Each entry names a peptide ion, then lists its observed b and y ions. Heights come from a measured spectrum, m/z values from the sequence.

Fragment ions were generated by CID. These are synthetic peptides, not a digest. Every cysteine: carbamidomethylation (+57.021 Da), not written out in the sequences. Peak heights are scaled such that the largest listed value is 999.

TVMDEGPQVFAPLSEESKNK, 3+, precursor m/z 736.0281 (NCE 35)
238.645 = 4 <y(4)++>
261.156 = 5 <y(2)+>
332.164 = 38 <b(3)+>
389.251 = 5 <y(3)+>
411.204 = 3 <y(7)++>
447.191 = 45 <b(4)+>
467.746 = 5 <y(8)++>
476.283 = 9 <y(4)+>
516.272 = 28 <y(9)++>
551.791 = 27 <y(10)++>
576.233 = 91 <b(5)+>
605.325 = 8 <y(5)+>
625.325 = 48 <y(11)++>
633.255 = 66 <b(6)+>
674.859 = 16 <y(12)++>
787.415 = 290 <y(14)++>
815.925 = 971 <y(15)++>
821.400 = 5 <y(7)+>
858.366 = 11 <b(8)+>
880.447 = 499 <y(16)++>
934.484 = 3 <y(8)+>
937.960 = 999 <y(17)++>
957.435 = 30 <b(9)+>
973.464 = 10 <b(18)++>
1031.537 = 31 <y(9)+>
1053.015 = 10 <y(19)++>
1102.574 = 5 <y(10)+>
1104.503 = 3 <b(10)+>
1249.642 = 7 <y(11)+>
1817.826 = 2 <b(17)+>

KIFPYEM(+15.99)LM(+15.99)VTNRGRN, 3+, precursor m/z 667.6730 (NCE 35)
195.131 = 2 <b(3)++>
242.186 = 29 <b(2)+>
289.162 = 2 <y(2)+>
325.189 = 8 <b(5)++>
346.183 = 7 <y(3)+>
359.191 = 8 <y(6)++>
389.255 = 87 <b(3)+>
463.228 = 4 <b(7)++>
482.243 = 12 <y(8)++>
486.307 = 20 <b(4)+>
502.284 = 18 <y(4)+>
519.770 = 19 <b(8)++>
593.288 = 56 <b(9)++>
612.303 = 66 <y(10)++>
616.327 = 24 <y(5)+>
649.371 = 87 <b(5)+>
676.824 = 27 <y(11)++>
693.346 = 3 <b(11)++>
717.375 = 20 <y(6)+>
750.367 = 39 <b(12)++>
758.356 = 54 <y(12)++>
778.413 = 23 <b(6)+>
806.882 = 844 <y(13)++>
816.443 = 93 <y(7)+>
828.418 = 7 <b(13)++>
856.929 = 6 <b(14)++>
880.416 = 999 <y(14)++>
925.449 = 8 <b(7)+>
934.979 = 15 <b(15)++>
936.958 = 711 <y(15)++>
963.479 = 4 <y(8)+>
1038.533 = 5 <b(8)+>
1076.563 = 12 <y(9)+>
1185.568 = 4 <b(9)+>
1284.637 = 1 <b(10)+>
1385.684 = 1 <b(11)+>

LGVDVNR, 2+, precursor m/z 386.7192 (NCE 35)
171.113 = 308 <b(2)+>
175.119 = 80 <y(1)+>
252.132 = 2 <y(4)++>
270.181 = 247 <b(3)+>
289.162 = 195 <y(2)+>
301.666 = 292 <y(5)++>
330.177 = 17 <y(6)++>
484.277 = 68 <b(5)+>
503.257 = 999 <y(4)+>
598.320 = 12 <b(6)+>
602.326 = 679 <y(5)+>
659.347 = 581 <y(6)+>

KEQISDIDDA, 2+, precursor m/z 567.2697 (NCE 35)
205.082 = 125 <y(2)+>
258.145 = 26 <b(2)+>
320.109 = 203 <y(3)+>
351.177 = 37 <b(6)++>
386.203 = 128 <b(3)+>
407.719 = 68 <b(7)++>
433.193 = 106 <y(4)+>
465.232 = 74 <b(8)++>
499.287 = 790 <b(4)+>
522.746 = 999 <b(9)++>
548.220 = 160 <y(5)+>
586.320 = 263 <b(5)+>
635.252 = 459 <y(6)+>
701.346 = 261 <b(6)+>
748.336 = 117 <y(7)+>
814.430 = 729 <b(7)+>
876.395 = 30 <y(8)+>
929.457 = 389 <b(8)+>
1005.437 = 1 <y(9)+>
1044.484 = 74 <b(9)+>

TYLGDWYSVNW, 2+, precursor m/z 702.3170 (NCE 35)
205.097 = 205 <y(1)+>
265.118 = 107 <b(2)+>
319.140 = 822 <y(2)+>
378.202 = 100 <b(3)+>
418.208 = 85 <y(3)+>
435.224 = 69 <b(4)+>
505.241 = 866 <y(4)+>
550.251 = 388 <b(5)+>
668.304 = 743 <y(5)+>
736.330 = 436 <b(6)+>
854.383 = 242 <y(6)+>
899.393 = 999 <b(7)+>
969.410 = 101 <y(7)+>
986.425 = 95 <b(8)+>
1026.432 = 115 <y(8)+>
1085.494 = 703 <b(9)+>
1139.516 = 52 <y(9)+>
1199.537 = 691 <b(10)+>

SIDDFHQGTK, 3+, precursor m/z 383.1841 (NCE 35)
147.113 = 2 <y(1)+>
201.123 = 81 <b(2)+>
217.124 = 1 <y(4)++>
248.160 = 1 <y(2)+>
285.653 = 2 <y(5)++>
305.182 = 3 <y(3)+>
316.150 = 13 <b(3)+>
358.156 = 3 <b(6)++>
359.188 = 54 <y(6)++>
416.701 = 26 <y(7)++>
422.185 = 1 <b(7)++>
431.177 = 14 <b(4)+>
433.241 = 5 <y(4)+>
474.215 = 999 <y(8)++>
501.220 = 1 <b(9)++>
530.757 = 13 <y(9)++>
570.299 = 4 <y(5)+>
715.305 = 1 <b(6)+>
717.368 = 2 <y(6)+>
832.395 = 1 <y(7)+>
900.385 = 1 <b(8)+>
947.422 = 1 <y(8)+>

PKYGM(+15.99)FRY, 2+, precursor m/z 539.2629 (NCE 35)
182.081 = 56 <y(1)+>
226.155 = 339 <b(2)+>
297.141 = 48 <b(5)++>
338.182 = 168 <y(2)+>
345.157 = 2 <y(5)++>
389.218 = 159 <b(3)+>
426.689 = 76 <y(6)++>
446.240 = 58 <b(4)+>
448.726 = 635 <b(7)++>
485.251 = 49 <y(3)+>
490.737 = 400 <y(7)++>
593.275 = 17 <b(5)+>
632.286 = 29 <y(4)+>
689.308 = 295 <y(5)+>
740.344 = 59 <b(6)+>
852.371 = 999 <y(6)+>
896.445 = 69 <b(7)+>
980.466 = 53 <y(7)+>